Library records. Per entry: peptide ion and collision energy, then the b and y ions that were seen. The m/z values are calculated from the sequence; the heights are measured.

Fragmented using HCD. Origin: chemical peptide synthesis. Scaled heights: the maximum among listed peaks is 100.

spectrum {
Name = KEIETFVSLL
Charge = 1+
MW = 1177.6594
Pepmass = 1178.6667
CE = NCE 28
mass,Height,Annotation
847.456,100,b7
1047.572,79,b9
934.488,51,b8
748.388,42,b6
601.319,17,b5
500.271,14,b4
371.229,7,b3
258.145,4,b2
}

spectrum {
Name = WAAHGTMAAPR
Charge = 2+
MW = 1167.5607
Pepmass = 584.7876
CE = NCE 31
mass,Height,Annotation
703.356,100,y7
420.711,77,y8++
456.229,45,y9++
840.414,34,y8
491.748,31,y10++
911.452,27,y9
258.124,22,b2
646.334,20,y6
545.286,12,y5
466.220,10,b4
982.489,9,y10
329.161,8,b3
414.246,7,y4
272.172,7,y2
175.119,6,y1
343.209,5,y3
897.404,5,b9
523.241,4,b5
624.289,2,b6
826.366,2,b8
755.329,1,b7
}

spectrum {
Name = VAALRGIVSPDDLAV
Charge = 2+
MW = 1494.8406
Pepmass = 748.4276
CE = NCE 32
mass,Height,Annotation
1194.648,100,b12
780.509,96,b8
867.541,79,b9
597.828,31,b12++
681.441,30,b7
189.123,23,y2
1307.732,16,b13
171.113,14,b2
511.335,11,b5
629.314,9,y6
716.346,8,y7
1079.621,8,b11
654.370,8,b13++
118.086,7,y1
242.150,6,b3
540.314,4,b11++
568.357,3,b6
1378.769,3,b14
434.274,3,b9++
689.888,2,b14++
302.207,2,y3
1141.621,1,y11
482.801,1,b10++
1325.742,1,y13
1254.705,1,y12
355.234,1,b4
341.224,1,b7++
390.758,1,b8++
417.234,1,y4
}

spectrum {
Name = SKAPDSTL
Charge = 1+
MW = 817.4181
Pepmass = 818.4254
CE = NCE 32
mass,Height,Annotation
532.261,100,y5
603.298,33,y6
287.171,10,b3
499.251,9,b5
216.134,8,b2
687.331,7,b7
586.283,5,b6
320.182,4,y3
233.150,2,y2
731.393,2,y7
435.209,1,y4
384.224,1,b4
132.102,1,y1
}

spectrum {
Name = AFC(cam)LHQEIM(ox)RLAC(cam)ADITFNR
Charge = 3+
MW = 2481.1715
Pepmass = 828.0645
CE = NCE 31
mass,Height,Annotation
996.457,100,y8
995.983,81,y16++
379.143,70,b3
927.453,66,y15++
650.362,44,y5
863.424,38,y14++
1052.525,36,y17++
629.286,23,b5
175.119,23,y1
743.868,23,b12++
916.916,22,b15++
798.903,19,y13++
219.113,18,b2
757.345,17,b6
1132.540,16,y18++
668.843,15,y11++
765.389,15,y6
742.361,13,y12++
537.278,11,y4
}

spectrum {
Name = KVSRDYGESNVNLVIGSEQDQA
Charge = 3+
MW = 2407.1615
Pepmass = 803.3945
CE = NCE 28
mass,Height,Annotation
781.402,100,b14++
731.868,79,b13++
675.326,39,b12++
837.944,33,b15++
618.304,26,b11++
568.770,15,b10++
1096.035,14,b20++
974.492,13,b18++
909.971,13,b17++
866.455,13,b16++
1038.521,12,b19++
218.114,10,y2
847.379,10,y8
734.295,7,y7
749.394,6,b6
}

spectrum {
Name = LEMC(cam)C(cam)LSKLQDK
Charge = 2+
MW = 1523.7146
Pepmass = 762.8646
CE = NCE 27
mass,Height,Annotation
641.801,100,y10++
243.134,49,b2
1151.555,35,y9
718.409,34,y6
1282.595,31,y10
262.140,29,y2
706.323,26,y11++
991.524,26,y8
576.281,25,y9++
147.113,22,y1
503.282,22,y4
831.493,20,y7
1135.531,15,b9
1263.589,12,b10
1378.616,12,b11
390.198,12,y3
374.174,9,b3
631.377,8,y5
1022.447,7,b8
}

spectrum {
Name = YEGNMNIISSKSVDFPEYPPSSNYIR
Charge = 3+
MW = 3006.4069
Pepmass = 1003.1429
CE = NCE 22
mass,Height,Annotation
933.479,100,y8
467.243,60,y8++
661.822,46,y11++
1037.975,26,b18++
1322.638,25,y11
1093.542,20,y19++
1037.000,17,y18++
836.426,16,y7
735.357,14,y12++
1096.542,14,y9
956.443,13,b17++
293.113,10,b2
1685.784,10,b15
822.345,10,b7
1358.158,9,y24++
548.775,9,y9++
662.814,9,b12++
843.396,9,b15++
1207.105,8,y21++
1225.585,7,y10
769.861,6,b14++
993.484,6,y17++
1272.626,5,y22++
1324.620,5,b12
1538.716,4,b14
595.218,4,b5
1150.084,4,y20++
891.922,4,b16++
1469.706,3,y12
949.968,3,y16++
175.119,3,y1
1584.733,3,y13
1086.501,3,b19++
464.178,3,b4
709.261,2,b6
1423.689,2,b13
350.135,2,b3
}

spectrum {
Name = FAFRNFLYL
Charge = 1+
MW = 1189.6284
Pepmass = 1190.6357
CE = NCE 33
mass,Height,Annotation
522.282,100,b4
636.325,51,b5
1059.541,48,b8
219.113,38,b2
}